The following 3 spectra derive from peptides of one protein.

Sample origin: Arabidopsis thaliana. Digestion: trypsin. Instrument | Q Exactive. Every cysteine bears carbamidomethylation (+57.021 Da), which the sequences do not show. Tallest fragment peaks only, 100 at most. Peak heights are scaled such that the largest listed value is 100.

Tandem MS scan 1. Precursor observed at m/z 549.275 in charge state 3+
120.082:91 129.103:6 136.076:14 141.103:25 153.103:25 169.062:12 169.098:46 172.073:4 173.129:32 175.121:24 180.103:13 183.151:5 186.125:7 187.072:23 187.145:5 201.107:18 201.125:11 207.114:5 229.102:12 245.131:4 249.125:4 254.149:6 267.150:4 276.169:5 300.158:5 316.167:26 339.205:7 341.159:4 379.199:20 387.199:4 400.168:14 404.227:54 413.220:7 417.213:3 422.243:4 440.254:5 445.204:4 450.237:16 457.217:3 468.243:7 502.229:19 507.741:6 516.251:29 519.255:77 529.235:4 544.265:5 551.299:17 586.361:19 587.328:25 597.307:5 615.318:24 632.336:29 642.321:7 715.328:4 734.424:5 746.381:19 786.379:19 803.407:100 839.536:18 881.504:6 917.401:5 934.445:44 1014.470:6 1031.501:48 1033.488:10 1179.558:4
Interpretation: EGLPAFPMGNIDQTR, probability 0.99
Peaks accounted for:
120.082,imm F
141.103,int PA-CO
169.062,b2-H2O
169.098,int PA
172.073,int GN
175.121,y1
187.072,b2
201.107,int PM-CO
229.102,int PM
245.131,int FP
276.169,y2
300.158,b3
316.167,int PAF
339.205,int GLPA
379.199,b4-H2O
387.199,y3-NH3
400.168,int PMGN
404.227,y3
413.220,int PAFP
440.254,a5
450.237,b5-H2O
468.243,b5
502.229,y4-NH3
507.741,y9-NH3(2+)
516.251,y9(2+)
519.255,y4
544.265,int PAFPM
597.307,b6-H2O
615.318,b6
632.336,y5
746.381,y6
786.379,y7-NH3
803.407,y7
917.401,y8-NH3
934.445,y8
1014.470,b10
1031.501,y9

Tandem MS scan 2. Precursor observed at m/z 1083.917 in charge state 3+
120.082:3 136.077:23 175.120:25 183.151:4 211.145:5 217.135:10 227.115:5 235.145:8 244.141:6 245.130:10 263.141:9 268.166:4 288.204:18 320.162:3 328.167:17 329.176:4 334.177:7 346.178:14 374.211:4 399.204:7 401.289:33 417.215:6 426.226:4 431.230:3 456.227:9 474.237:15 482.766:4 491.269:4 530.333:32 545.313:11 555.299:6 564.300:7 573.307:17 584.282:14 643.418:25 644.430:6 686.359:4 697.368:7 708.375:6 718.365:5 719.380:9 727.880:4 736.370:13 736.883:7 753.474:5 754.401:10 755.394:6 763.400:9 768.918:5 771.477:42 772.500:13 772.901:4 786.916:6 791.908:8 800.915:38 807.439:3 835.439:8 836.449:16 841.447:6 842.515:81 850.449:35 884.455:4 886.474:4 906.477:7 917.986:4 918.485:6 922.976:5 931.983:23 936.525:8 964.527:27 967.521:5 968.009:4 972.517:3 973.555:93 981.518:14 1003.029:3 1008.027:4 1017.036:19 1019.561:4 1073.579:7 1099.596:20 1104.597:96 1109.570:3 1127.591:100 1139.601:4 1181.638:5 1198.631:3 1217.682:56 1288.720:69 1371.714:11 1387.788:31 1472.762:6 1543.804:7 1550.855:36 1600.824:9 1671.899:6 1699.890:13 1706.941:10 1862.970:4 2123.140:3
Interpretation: SRPAGDLGPLYPFTAGVYVALMMAQIEILR, probability 0.99
Peaks accounted for:
120.082,imm F
136.077,imm Y
175.120,y1
183.151,int PL-CO
211.145,int PL
217.135,int PF-CO
227.115,b2-NH3
235.145,int VY-CO
244.141,b2
245.130,int PF
263.141,int VY
268.166,int LGP
288.204,y2
320.162,int FTA
328.167,int PFT-H2O
334.177,int YVA
346.178,int PFT
374.211,int PLY
401.289,y3
417.215,b9-H2O(2+)
426.226,b9(2+)
431.230,int GPLY
474.237,int PFTAG
482.766,b10(2+)
530.333,y4
555.299,b11-H2O(2+)
564.300,b11(2+)
573.307,int PFTAGV
584.282,b6
643.418,y5
686.359,b13(2+)
697.368,b7
719.380,int PLYPFT
727.880,b14-H2O(2+)
736.883,b14(2+)
763.400,b15-H2O(2+)
771.477,y6
791.908,b16-H2O(2+)
800.915,b16(2+)
841.447,b17-H2O(2+)
842.515,y7
850.449,b17(2+)
922.976,b18-H2O(2+)
931.983,b18(2+)
964.527,b10
972.517,b19-H2O(2+)
973.555,y8
981.518,b19(2+)
1008.027,b20-H2O(2+)
1017.036,b20(2+)
1073.579,b21(2+)
1099.596,a11
1104.597,y9
1127.591,b11
1217.682,y10
1288.720,y11
1371.714,b13
1387.788,y12
1472.762,b14
1543.804,b15
1550.855,y13
1600.824,b16
1671.899,a17
1699.890,b17
1706.941,y15
1862.970,b18
2123.140,y19

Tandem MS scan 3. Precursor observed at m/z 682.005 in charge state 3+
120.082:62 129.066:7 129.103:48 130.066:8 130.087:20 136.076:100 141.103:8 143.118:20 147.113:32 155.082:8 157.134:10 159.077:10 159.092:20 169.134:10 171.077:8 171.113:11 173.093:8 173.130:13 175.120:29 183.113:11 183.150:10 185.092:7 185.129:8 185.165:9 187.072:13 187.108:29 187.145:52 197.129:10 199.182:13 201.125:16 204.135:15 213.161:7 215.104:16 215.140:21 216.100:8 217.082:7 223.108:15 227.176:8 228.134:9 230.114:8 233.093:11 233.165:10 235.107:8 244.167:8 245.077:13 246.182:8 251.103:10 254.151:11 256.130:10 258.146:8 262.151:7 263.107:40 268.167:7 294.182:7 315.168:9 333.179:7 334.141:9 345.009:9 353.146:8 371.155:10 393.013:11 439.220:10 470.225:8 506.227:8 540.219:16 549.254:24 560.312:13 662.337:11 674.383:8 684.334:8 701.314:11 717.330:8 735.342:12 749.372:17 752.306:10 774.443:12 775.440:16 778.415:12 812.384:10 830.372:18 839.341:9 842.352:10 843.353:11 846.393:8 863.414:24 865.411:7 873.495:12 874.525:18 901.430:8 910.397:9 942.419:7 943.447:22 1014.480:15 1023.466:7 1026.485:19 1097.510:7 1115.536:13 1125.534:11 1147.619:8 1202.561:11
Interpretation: TISTQGM(ox)LAVYNSLSEEGK, probability 0.99
Peaks accounted for:
129.103,y1-H2O
130.087,y1-NH3
136.076,imm Y
147.113,y1
187.108,y2-NH3
187.145,a2
197.129,b2-H2O
204.135,y2
215.140,b2
315.168,y3-H2O
333.179,y3
549.254,y5
662.337,y6
717.330,b7-H2O
735.342,b7
749.372,y7
812.384,y15-H2O(2+)
846.393,y8-NH3
863.414,y8
1026.485,y9
1125.534,y10

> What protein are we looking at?
Ketol-acid reductoisomerase, chloroplastic (At3g58610, Q05758).

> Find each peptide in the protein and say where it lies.
TISTQGMLAVYNSLSEEGK (357-375), EGLPAFPMGNIDQTR (420-434), SRPAGDLGPLYPFTAGVYVALMMAQIEILR (445-474).

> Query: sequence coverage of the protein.
Coverage by residue: 64 of 591 (11%).